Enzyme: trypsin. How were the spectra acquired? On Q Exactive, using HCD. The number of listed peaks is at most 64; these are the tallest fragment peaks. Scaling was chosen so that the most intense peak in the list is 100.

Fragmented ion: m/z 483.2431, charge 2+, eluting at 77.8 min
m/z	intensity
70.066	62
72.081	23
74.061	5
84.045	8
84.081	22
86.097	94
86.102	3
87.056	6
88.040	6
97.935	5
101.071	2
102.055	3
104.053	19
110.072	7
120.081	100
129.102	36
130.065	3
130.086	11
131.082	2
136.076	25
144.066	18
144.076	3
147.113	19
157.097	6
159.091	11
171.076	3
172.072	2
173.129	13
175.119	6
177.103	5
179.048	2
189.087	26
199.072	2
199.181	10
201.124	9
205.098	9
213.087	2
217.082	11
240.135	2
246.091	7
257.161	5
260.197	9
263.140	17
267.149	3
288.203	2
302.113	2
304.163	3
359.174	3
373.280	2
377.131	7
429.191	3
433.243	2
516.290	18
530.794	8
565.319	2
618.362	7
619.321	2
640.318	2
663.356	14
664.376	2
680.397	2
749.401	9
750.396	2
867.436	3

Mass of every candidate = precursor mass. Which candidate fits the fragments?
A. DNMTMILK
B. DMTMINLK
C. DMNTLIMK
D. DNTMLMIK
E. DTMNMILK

Candidate E.

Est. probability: 0.98
Labelled peaks: 74.061: imm(T) | 84.081: imm(K-NH3) | 86.097: imm(L/I) | 87.056: imm(N) | 88.040: a1 | 104.053: imm(M) | 129.102: y1-H2O | 130.086: y1-NH3 | 147.113: y1 | 189.087: a2 | 199.072: b2-H2O | 217.082: b2 | 260.197: y2 | 359.174: NMI internal | 373.280: y3 | 377.131: MNM internal | 618.362: y5 | 749.401: y6